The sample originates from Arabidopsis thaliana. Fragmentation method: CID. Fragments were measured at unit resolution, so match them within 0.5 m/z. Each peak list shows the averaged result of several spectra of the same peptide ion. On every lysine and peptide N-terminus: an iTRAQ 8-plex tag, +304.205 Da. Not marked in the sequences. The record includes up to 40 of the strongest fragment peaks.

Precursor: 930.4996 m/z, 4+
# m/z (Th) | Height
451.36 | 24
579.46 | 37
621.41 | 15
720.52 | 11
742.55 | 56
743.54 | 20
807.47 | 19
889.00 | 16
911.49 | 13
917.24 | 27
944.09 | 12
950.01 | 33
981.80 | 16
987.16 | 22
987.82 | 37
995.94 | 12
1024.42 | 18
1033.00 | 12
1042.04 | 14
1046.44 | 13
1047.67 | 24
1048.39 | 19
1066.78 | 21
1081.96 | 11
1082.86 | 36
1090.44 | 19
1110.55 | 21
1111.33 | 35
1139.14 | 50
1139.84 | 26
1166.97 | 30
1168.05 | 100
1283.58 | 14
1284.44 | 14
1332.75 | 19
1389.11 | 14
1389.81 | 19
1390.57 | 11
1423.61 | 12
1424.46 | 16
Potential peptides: {"IIKDFM[+15.9949]IQGGDFTEGN[+0.9840]GTGGISIYGAK": "probable"}
Mods: oxidation on M6 and deamidation on N16
Formula: C145[13C]21H264N39[15N]3O51S
Bond coverage: 10 of 26
Order taken from the database: I1-Q8, G9-F12, N16-G20, S22-I23, G25-A26
Peak annotations:
| m/z | ion |
|---|---|
| 451.36 | y1 |
| 579.46 | y3 |
| 742.55 | y4 |
| 807.47 | b8(2+) |
| 995.94 | b12(2+) |
| 1046.44 | b13(2+) |
| 1110.55 | b14(2+) |
| 1139.14 | b15(2+) |
| 1332.75 | b20(2+) |
| 1389.11 | b21(2+) |